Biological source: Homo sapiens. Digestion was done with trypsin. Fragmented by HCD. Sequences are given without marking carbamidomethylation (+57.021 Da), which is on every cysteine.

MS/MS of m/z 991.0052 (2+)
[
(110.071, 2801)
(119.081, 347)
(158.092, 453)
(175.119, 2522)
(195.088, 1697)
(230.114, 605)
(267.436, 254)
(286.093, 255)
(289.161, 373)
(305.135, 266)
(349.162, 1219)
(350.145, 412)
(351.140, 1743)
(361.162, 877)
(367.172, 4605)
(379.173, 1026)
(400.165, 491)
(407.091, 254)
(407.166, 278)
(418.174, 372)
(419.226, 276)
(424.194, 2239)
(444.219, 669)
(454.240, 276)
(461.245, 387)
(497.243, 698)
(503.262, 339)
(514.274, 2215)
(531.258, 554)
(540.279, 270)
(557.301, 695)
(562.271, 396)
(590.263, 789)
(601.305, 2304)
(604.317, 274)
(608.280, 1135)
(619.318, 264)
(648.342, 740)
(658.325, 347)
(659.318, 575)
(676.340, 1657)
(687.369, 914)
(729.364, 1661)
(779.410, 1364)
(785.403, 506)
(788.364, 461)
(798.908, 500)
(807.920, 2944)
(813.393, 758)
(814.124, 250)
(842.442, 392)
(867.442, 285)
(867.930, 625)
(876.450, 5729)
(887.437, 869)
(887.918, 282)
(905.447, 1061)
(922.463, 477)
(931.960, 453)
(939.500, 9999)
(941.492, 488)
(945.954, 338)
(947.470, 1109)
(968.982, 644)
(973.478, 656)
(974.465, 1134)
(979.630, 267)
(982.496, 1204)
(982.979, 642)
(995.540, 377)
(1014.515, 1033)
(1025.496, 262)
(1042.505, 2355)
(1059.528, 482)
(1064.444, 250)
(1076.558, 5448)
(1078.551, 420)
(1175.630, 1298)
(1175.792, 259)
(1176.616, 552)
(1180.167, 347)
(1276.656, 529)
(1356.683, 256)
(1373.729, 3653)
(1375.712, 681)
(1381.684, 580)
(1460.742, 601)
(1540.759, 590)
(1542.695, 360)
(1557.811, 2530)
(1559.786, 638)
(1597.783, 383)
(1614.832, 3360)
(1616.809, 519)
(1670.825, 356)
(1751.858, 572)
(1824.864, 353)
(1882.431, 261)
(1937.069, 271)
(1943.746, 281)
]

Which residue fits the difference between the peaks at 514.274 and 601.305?
Spacing 87.031 -> serine (S), residue mass 87.032.

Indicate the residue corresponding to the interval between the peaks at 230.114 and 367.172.
Gap: 137.058 | Match: histidine (H) | Residue mass: 137.059

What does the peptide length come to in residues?
It has 18 residues.

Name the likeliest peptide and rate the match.
TQHGPSPTVHPIQSPQNR, 99%

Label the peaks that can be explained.
H immonium 110.071; y1-NH3 158.092; y1 175.119; internal-HG 195.088; b2 230.114; y2 289.161; b3-H2O 349.162; b3-NH3 350.145; b3 367.172; internal-HGPS 379.173; b4-NH3 407.166; b4 424.194; b9-H2O++ 444.219; y4-NH3 497.243; y4 514.274; b6-H2O 590.263; y5 601.305; b6 608.280; internal-PSPTVH 619.318; y12++ 687.369; y6 729.364; y14++ 779.410; b8-H2O 788.364; y15-H2O++ 798.908; y15++ 807.920; y7 842.442; y16-H2O++ 867.442; y16-NH3++ 867.930; y16++ 876.450; b9-H2O 887.437; b9 905.447; y17-NH3++ 931.960; y8 939.500; prec-NH3++ 982.496; a10 1014.515; b10 1042.505; y9-NH3 1059.528; y9 1076.558; y10 1175.630; y12 1373.729; y14 1557.811; y15 1614.832

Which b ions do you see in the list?
b2, b3, b4, b6, b9 and b10.

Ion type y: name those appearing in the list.
y1, y2, y4, y5, y6, y7, y8, y9, y10, y12, y14, y15 and y16.